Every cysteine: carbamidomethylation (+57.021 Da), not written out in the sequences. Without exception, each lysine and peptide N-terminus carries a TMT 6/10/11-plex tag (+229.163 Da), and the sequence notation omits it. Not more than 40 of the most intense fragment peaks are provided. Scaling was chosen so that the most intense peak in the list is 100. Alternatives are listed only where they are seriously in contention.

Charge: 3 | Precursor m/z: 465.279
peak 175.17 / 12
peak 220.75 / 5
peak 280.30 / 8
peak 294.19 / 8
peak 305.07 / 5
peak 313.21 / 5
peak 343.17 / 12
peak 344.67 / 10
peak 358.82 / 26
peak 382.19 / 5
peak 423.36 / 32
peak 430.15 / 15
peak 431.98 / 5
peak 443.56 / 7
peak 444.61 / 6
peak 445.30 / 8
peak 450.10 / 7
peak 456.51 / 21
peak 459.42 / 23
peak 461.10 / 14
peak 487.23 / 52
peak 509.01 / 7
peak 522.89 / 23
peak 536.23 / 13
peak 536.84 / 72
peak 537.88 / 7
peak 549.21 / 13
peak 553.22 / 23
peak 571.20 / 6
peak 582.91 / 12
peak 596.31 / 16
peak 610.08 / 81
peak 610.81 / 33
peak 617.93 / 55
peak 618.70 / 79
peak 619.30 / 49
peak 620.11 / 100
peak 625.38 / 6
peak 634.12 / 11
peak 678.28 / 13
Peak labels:
* 175.17 = y1 +R
* 549.21 = y4 +QVF
* 678.28 = y5 +E
* 294.19 = b1^2 +K
* 358.82 = b2^2 +E
* 423.36 = b3^2 +E
* 487.23 = b4^2 +Q
* 536.84 = b5^2 +V
* 610.08 = b6^2 +F
* 305.07 = y2-NH3
* 459.42 = p-H2O^3
Putative IDs:
1. KEEQVFR: secure, 99%
Mods: only the fixed ones
Elemental formula: C57[13C]8H106N14[15N]2O17
Explained intensity: 37%
Cleavages seen: 6 of 6
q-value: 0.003
Measured neutral mass: 1392.815 Da

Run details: The sample is from Mus musculus. Peptides were generated by digestion with trypsin. Fragmentation type: CID. The fragment scans are low resolution (about ±0.5 m/z).